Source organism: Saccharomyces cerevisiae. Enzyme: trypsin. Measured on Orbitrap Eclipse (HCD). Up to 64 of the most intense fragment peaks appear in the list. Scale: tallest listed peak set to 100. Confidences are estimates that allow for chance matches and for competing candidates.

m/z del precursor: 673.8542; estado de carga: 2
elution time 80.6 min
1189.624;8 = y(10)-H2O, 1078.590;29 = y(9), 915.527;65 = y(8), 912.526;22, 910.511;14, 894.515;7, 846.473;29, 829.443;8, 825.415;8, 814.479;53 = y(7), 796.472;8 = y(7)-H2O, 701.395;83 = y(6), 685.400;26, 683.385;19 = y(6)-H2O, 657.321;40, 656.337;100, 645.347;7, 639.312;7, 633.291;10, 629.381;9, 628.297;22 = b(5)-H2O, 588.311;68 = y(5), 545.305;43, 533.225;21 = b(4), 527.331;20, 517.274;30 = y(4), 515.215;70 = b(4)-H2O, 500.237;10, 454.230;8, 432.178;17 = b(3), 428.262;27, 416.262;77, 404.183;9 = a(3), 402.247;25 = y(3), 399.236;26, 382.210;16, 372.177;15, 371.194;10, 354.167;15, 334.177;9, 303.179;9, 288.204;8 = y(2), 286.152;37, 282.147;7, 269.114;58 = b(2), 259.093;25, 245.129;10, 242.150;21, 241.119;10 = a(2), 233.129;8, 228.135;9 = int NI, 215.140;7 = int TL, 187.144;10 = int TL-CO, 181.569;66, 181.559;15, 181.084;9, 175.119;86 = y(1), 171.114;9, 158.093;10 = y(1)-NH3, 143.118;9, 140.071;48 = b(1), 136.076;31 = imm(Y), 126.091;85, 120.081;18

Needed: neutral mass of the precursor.
1345.694 Da, which is the difference m/z − 1.00728 multiplied by 2.

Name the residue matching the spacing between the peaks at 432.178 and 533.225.
They sit 101.047 apart, and that matches threonine (T) (residue mass 101.048).

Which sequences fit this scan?
(ac)-PEYTLLADNIR
Posterior probability: 99%
Competing matches: none found

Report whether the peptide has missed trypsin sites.
None.

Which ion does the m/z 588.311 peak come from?
The ion y(5) accounts for m/z 588.311: the last 5 residues (ADNIR), charge 1+.

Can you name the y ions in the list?
y1, y2, y3, y4, y5, y6, y7, y8 and y9.

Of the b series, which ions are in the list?
b1, b2, b3 and b4.